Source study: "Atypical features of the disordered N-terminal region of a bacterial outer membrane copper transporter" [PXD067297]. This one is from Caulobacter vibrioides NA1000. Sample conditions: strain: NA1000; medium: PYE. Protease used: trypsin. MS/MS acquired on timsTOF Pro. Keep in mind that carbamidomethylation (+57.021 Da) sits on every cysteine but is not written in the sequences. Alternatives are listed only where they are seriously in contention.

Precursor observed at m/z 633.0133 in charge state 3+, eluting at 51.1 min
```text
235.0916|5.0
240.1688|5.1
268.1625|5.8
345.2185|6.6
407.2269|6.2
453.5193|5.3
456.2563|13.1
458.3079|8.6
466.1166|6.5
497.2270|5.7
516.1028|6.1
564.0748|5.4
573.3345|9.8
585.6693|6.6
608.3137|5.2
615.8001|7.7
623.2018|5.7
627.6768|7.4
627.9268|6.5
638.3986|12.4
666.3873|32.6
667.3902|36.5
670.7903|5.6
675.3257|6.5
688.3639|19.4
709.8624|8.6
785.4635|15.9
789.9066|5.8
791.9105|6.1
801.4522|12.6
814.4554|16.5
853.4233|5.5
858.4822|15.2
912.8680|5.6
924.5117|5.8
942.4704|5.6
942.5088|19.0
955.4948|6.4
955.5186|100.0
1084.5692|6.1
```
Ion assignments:
y3 345.22
y4 458.31
y5 573.33
y6 688.36
y7 801.45
y8 858.48
y9 955.52
y10 1084.57
b4 456.26
b6 666.39
b7(2+) 407.23
b8 942.51
b8-18 924.51
a6 638.40
Proposed peptides: {"RGEIPIFEPGLDDLVAR": "very high"}
Chemical formula: C85H137N23O26; Share of listed intensity explained: 56%; Bonds covered: 10 of 16; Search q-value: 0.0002; Observed mass: 1896.018 Da